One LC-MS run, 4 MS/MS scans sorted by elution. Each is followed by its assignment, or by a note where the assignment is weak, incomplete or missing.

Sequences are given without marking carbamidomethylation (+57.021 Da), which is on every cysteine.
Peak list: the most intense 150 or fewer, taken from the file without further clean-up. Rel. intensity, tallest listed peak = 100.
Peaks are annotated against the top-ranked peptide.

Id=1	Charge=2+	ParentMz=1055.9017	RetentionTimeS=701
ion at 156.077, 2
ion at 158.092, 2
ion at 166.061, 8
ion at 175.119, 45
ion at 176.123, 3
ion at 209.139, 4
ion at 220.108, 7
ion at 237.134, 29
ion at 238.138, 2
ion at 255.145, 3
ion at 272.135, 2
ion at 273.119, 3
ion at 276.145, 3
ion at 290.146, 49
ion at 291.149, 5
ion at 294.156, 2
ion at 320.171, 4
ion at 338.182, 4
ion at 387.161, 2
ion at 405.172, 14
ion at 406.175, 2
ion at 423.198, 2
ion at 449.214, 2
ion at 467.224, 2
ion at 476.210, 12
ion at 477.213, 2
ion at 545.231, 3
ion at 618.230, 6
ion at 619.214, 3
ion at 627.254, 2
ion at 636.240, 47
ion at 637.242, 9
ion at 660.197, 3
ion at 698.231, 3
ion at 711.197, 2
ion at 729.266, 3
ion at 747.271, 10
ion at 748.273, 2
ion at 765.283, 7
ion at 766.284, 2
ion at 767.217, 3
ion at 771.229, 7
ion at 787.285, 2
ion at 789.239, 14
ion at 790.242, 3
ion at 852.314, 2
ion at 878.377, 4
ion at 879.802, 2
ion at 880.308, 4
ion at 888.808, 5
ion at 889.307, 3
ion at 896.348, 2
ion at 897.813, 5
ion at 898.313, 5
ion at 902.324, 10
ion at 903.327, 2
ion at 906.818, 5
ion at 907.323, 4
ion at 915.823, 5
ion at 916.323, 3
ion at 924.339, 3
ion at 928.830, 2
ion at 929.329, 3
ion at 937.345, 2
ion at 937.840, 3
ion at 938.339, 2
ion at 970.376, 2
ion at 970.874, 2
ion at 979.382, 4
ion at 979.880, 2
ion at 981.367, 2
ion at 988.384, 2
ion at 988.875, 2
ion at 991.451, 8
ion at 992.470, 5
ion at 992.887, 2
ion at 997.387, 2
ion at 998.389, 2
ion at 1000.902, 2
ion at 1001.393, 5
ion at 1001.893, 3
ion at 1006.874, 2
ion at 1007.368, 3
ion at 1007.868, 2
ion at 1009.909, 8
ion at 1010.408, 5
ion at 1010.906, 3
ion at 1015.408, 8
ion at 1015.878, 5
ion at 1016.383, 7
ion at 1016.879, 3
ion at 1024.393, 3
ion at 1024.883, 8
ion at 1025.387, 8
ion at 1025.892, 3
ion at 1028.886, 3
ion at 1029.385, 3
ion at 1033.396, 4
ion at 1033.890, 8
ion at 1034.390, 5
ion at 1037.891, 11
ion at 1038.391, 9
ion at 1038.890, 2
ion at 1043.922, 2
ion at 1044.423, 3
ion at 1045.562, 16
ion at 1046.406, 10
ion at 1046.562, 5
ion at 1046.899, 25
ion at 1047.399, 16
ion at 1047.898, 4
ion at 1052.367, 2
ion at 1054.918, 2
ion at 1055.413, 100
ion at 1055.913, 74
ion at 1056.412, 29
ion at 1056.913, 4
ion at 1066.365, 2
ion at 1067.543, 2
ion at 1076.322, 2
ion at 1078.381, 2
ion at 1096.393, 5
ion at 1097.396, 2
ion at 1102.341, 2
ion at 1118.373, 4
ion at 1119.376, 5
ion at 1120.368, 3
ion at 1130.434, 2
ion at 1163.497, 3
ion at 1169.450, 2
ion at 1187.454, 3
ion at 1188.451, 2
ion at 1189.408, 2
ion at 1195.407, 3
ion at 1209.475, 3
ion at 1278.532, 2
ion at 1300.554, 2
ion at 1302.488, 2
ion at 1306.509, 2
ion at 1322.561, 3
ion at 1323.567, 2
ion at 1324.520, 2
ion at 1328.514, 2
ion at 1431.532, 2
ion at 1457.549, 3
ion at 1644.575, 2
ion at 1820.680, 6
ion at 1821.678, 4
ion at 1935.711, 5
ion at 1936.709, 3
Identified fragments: 175.119 y1, 290.146 y2, 405.172 y3, 476.210 y4, 636.240 y5, 789.239 y6, 902.324 y7, 1015.408 y8, 1130.434 y9, 1187.454 y10, 1324.520 y11, 1644.575 y13, 937.840 y15(2+), 237.134 b2, 338.182 b3, 467.224 b4, 627.254 b5, 787.285 b6, 924.339 b7, 981.367 b8, 1096.393 b9, 1209.475 b10, 1322.561 b11, 158.092 y1-NH3, 272.135 y2-H2O, 273.119 y2-NH3, 387.161 y3-H2O, 618.230 y5-H2O, 619.214 y5-NH3, 771.229 y6-H2O, 998.389 y8-NH3, 1169.450 y10-H2O, 1306.509 y11-H2O, 928.830 y15-H2O(2+), 929.329 y15-NH3(2+), 320.171 b3-H2O, 449.214 b4-H2O, 1078.381 b9-H2O, 1457.549 b12-H2O, 209.139 a2, 896.348 a7, 1046.899 parent-H2O(2+), 423.198 HGDL internal, 176.123 y1 13C, 238.138 b2 13C, 291.149 y2 13C, 406.175 y3 13C, 477.213 y4 13C, 637.242 y5 13C, 790.242 y6 13C, 903.327 y7 13C, 938.339 y15(2+) 13C, 1047.399 parent-H2O(2+) 13C, 1047.898 parent-H2O(2+) 13C2, 1097.396 b9 13C, 1188.451 y10 13C, 1323.567 b11 13C
Possible peptides:
1. VHTECCHGDLLECADDR and an aluminium ion in place of three protons (+23.958 Da), position not fixed by the fragments | fairly high
Protein's organism: Homo sapiens
Observed mass: 2109.789 Da

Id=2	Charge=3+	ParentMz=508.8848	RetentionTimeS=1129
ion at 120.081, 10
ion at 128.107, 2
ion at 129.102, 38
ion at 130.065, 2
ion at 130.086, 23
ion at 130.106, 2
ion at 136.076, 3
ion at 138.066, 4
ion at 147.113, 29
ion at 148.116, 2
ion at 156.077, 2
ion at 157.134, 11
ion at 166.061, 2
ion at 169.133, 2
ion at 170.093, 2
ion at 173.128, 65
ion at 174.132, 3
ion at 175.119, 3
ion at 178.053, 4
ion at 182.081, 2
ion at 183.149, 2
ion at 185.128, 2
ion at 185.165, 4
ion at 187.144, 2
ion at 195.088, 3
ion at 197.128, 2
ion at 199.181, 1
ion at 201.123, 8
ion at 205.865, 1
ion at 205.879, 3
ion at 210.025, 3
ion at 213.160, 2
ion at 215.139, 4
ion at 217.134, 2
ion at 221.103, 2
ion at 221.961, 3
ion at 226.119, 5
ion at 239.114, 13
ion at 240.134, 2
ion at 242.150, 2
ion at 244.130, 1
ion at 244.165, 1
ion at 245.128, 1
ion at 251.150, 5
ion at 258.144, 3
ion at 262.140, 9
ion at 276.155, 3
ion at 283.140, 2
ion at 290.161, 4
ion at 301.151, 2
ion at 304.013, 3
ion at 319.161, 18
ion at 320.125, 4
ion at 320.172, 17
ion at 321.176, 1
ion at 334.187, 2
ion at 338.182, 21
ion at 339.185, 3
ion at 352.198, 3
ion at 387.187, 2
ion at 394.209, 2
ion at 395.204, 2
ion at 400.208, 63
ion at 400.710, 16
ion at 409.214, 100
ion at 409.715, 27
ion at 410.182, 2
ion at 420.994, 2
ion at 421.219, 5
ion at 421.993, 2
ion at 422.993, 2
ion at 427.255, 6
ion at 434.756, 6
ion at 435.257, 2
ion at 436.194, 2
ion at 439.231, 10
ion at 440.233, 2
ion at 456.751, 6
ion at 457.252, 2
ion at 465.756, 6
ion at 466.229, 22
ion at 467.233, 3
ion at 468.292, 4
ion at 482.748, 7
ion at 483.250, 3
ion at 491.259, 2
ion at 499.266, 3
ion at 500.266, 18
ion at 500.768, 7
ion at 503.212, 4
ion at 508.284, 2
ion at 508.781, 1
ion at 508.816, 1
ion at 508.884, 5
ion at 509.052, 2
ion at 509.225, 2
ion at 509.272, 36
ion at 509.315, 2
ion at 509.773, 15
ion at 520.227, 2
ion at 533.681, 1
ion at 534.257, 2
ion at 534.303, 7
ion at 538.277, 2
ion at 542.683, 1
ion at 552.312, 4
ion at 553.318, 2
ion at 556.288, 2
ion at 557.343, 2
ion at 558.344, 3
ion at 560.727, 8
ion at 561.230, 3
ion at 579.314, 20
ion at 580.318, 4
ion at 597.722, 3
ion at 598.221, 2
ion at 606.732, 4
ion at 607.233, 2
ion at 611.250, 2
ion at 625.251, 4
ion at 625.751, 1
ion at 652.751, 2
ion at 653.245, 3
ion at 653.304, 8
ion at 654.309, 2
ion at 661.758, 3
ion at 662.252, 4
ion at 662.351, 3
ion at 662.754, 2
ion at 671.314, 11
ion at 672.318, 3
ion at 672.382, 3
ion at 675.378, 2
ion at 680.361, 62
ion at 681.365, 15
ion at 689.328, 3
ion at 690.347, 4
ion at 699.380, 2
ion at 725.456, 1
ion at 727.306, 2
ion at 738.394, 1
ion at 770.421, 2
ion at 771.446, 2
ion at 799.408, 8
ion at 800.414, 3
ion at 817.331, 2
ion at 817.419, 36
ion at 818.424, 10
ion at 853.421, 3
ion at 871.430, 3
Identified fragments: 147.113 y1, 276.155 y2, 520.227 y4, 606.732 y10(2+), 727.306 y12(2+), 185.128 b2, 129.102 y1-H2O, 130.086 y1-NH3, 258.144 y2-H2O, 387.187 y3-H2O, 597.722 y10-H2O(2+), 661.758 y11-H2O(2+), 662.252 y11-NH3(2+), 157.134 a2, 503.212 parent-NH3(3+), 508.884 parent(3+), 130.106 y1-H2O 13C, 148.116 y1 13C, 598.221 y10-H2O(2+) 13C, 607.233 y10(2+) 13C, 662.754 y11-NH3(2+) 13C
Possible peptides:
1. ALQPLEEGEDEEK with a calcium ion in place of two protons (+37.947 Da); the site is not settled | low
Observed mass: 1523.633 Da

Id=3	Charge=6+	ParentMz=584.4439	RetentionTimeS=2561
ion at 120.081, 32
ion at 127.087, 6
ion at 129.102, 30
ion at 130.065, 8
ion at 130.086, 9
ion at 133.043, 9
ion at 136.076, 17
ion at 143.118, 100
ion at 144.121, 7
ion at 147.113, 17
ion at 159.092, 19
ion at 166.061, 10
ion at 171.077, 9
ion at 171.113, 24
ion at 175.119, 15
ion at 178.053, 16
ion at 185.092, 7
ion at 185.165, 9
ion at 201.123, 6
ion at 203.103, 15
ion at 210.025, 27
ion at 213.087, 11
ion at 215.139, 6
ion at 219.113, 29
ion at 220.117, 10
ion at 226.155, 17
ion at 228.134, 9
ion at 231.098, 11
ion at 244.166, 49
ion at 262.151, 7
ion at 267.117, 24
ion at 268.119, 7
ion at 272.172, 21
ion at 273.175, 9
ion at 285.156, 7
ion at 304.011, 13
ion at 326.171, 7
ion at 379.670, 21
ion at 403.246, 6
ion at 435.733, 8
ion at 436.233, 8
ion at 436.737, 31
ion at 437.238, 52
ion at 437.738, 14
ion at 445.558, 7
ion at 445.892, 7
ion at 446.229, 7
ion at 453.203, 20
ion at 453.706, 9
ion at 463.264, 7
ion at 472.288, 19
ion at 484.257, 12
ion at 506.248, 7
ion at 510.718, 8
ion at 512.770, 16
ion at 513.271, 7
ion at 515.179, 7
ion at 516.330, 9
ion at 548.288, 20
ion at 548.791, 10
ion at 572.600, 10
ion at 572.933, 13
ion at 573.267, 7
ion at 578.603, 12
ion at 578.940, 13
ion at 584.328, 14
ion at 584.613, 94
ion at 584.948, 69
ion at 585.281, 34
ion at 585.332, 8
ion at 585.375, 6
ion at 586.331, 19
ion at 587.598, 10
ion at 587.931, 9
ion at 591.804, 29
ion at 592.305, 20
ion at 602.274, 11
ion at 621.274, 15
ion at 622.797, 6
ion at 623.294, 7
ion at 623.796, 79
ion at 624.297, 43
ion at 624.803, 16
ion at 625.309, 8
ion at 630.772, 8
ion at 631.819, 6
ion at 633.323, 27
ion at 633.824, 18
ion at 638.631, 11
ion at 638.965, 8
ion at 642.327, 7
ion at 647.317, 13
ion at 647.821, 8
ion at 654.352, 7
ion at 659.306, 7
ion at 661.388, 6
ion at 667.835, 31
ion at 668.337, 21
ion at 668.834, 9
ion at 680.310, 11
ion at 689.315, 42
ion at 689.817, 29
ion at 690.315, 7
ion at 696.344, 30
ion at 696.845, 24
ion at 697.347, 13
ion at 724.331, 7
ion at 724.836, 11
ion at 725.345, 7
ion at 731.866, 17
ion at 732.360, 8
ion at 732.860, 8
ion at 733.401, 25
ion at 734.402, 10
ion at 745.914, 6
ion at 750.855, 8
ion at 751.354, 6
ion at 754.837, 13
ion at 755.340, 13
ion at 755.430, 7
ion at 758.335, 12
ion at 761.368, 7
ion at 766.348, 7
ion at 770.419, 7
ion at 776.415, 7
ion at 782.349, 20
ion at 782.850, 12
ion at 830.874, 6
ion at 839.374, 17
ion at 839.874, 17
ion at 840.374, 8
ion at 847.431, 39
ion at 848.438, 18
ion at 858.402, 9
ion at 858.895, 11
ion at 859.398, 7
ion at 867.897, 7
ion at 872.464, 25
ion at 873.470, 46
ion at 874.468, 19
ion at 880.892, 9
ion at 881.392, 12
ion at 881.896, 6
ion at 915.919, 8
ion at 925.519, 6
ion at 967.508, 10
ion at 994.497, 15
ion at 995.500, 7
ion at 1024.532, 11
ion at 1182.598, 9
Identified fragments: 175.119 y1, 262.151 y2, 472.288 y4, 586.331 y5, 733.401 y6, 435.733 y7(2+), 967.508 y8, 484.257 y8(2+), 1024.532 y9, 512.770 y9(2+), 548.288 y10(2+), 1182.598 y11, 591.804 y11(2+), 642.327 y12(2+), 750.855 y14(2+), 171.113 b2, 858.402 b16(2+), 572.600 b16(3+), 228.134 y4-NH3(2+), 285.156 y5-NH3(2+), 633.323 y12-H2O(2+), 143.118 a2, 226.155 a3, 326.171 LT[-18.0106]E internal, 120.081 imm. F, 133.043 imm. C(cam), 144.121 a2 13C, 436.233 y7(2+) 13C, 513.271 y9(2+) 13C, 548.791 y10(2+) 13C, 572.933 b16(3+) 13C, 573.267 b16(3+) 13C2, 592.305 y11(2+) 13C, 633.824 y12-H2O(2+) 13C, 734.402 y6 13C, 751.354 y14(2+) 13C
Possible peptides:
1. GLT[-18.0106]EGLHGFHVHEFGDNTAGCTSAGPHFNPLSR | very low
2. GLTEGLHGFHVHEFGD[-18.0106]NTAGCTSAGPHFNPLSR | very low
3. GLTEGLHGFHVHE[-18.0106]FGDNTAGCTSAGPHFNPLSR | very low
4. GLTE[-18.0106]GLHGFHVHEFGDNTAGCTSAGPHFNPLSR | very low
Observed mass: 3500.620 Da

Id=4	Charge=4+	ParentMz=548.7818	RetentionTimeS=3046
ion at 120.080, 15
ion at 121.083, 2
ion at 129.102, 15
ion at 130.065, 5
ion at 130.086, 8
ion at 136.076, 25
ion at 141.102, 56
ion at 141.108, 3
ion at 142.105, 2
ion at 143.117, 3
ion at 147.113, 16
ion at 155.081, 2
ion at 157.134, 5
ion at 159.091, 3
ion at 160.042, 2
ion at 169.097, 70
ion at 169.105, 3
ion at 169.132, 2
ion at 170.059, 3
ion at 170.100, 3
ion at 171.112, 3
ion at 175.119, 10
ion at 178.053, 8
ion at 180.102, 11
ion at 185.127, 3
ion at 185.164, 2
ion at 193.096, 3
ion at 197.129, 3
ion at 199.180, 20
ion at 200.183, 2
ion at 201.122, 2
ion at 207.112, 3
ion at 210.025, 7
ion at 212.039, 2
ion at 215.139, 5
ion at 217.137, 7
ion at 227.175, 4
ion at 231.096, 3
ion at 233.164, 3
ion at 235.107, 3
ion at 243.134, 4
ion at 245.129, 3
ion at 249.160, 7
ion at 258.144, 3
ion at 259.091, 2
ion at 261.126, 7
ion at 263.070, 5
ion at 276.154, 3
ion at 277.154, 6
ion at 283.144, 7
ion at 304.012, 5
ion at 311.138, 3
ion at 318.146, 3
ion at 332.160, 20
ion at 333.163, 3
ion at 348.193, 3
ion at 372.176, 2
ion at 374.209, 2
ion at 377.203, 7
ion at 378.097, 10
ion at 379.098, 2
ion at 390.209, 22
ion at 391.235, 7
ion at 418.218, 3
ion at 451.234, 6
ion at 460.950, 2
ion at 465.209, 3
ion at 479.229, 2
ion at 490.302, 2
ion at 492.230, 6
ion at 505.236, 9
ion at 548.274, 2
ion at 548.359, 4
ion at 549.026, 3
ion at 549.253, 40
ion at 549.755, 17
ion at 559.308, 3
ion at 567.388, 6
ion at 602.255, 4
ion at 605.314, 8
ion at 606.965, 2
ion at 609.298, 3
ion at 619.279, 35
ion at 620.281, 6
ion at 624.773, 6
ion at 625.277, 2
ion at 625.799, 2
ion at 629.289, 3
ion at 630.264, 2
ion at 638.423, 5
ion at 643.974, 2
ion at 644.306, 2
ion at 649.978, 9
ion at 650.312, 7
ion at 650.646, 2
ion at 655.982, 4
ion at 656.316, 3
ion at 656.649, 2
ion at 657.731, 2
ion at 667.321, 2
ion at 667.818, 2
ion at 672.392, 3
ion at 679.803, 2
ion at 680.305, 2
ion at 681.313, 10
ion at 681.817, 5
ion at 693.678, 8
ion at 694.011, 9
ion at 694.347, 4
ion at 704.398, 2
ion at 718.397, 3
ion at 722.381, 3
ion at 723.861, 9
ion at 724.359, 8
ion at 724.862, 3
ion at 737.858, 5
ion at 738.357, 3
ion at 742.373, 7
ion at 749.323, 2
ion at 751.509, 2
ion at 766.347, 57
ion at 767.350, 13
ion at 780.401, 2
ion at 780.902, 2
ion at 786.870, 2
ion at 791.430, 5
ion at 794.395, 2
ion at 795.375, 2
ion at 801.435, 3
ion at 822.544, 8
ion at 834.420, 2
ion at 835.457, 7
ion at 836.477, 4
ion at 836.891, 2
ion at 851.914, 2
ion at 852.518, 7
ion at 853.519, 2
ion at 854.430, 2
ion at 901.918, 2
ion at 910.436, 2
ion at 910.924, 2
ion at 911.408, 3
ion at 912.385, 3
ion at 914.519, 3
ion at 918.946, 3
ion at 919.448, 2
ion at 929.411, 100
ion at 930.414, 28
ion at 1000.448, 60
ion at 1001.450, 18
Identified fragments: 147.113 y1, 276.154 y2, 377.203 y3, 492.230 y4, 605.314 y5, 718.397 y6, 854.430 y14(2+), 918.946 y15(2+), 655.982 y16(3+), 693.678 y17(3+), 227.175 b2, 681.313 b11(2+), 737.858 b12(2+), 794.395 b13(2+), 129.102 y1-H2O, 130.086 y1-NH3, 258.144 y2-H2O, 180.102 y3-H2O(2+), 910.436 y15-NH3(2+), 199.180 a2, 200.183 a2 13C, 656.316 y16(3+) 13C, 656.649 y16(3+) 13C2, 681.817 b11(2+) 13C, 694.011 y17(3+) 13C, 694.347 y17(3+) 13C2, 738.357 b12(2+) 13C, 919.448 y15(2+) 13C
Possible peptides:
1. LLEEIEEKNPQLIIDTEK with a calcium ion in place of two protons (+37.947 Da); the site is not settled | low
Observed mass: 2191.098 Da

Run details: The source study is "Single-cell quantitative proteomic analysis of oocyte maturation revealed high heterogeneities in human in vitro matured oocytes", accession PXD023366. The origin of the sample is Homo sapiens. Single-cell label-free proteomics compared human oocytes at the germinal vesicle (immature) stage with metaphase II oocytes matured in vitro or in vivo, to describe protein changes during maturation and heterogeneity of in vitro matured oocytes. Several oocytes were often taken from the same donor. Single oocytes lysed in RapiGest, reduced with DTT, alkylated with iodoacetamide, digested with trypsin, desalted on StageTips; label-free LC-MS/MS on a Q Exactive HF. For digestion, trypsin was used. Fragmentation by HCD; spectra measured on Q Exactive HF.